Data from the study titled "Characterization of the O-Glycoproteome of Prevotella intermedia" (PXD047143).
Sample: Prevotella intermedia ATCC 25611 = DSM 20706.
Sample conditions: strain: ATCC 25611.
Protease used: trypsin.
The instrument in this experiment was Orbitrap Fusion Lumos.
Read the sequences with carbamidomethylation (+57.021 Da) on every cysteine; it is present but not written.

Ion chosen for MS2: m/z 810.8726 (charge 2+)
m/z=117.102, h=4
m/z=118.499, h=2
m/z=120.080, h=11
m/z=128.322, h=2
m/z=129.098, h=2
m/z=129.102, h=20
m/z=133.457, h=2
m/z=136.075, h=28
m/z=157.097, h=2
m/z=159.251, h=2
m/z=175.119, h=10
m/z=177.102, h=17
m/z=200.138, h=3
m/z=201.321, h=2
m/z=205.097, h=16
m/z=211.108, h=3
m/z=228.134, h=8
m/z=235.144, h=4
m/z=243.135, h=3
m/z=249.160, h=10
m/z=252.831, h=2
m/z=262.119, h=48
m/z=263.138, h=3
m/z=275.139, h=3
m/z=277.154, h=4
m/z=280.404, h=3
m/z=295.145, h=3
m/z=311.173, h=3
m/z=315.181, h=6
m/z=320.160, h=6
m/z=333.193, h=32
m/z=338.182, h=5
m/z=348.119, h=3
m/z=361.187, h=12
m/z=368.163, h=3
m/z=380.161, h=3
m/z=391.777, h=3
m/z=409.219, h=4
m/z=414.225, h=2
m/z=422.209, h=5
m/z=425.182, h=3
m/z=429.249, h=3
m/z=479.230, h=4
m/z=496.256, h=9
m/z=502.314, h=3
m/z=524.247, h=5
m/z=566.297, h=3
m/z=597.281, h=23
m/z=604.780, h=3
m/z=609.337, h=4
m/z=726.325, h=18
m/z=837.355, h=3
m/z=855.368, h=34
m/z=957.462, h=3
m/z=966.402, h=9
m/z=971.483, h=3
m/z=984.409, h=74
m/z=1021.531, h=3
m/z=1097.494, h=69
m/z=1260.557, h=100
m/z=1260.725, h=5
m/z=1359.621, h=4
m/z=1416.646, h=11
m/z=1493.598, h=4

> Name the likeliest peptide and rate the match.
{"GFGVYIEEEGMAYR": 0.99}

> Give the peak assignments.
{"y1": 175.12, "y2": 338.18, "y3": 409.22, "y5": 597.28, "y6": 726.33, "y7": 855.37, "y8": 984.41, "y9": 1097.49, "y10": 1260.56, "y11": 1359.62, "y12": 1416.65, "b2": 205.10, "b3": 262.12, "b4": 361.19, "b5": 524.25, "y7-H2O": 837.36, "y8-H2O": 966.40, "a2": 177.10, "a4": 333.19, "a5": 496.26, "int(GV-CO)": 129.10, "int(GV)": 157.10, "int(VY-CO)": 235.14, "int(IE)": 243.14, "int(YI-CO)": 249.16, "int(VY)": 263.14, "int(YI)": 277.15, "int(GVY)": 320.16, "imm. F": 120.08, "imm. Y": 136.08}

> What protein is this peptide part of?
Alkyl hydroperoxide reductase C (ahpC, A0A0H5B3W0), residues 108 to 121.

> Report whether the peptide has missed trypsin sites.
Missed sites: 0.

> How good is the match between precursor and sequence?
The theoretical value, m/z 810.8718, yields a relative error of +1.0 ppm.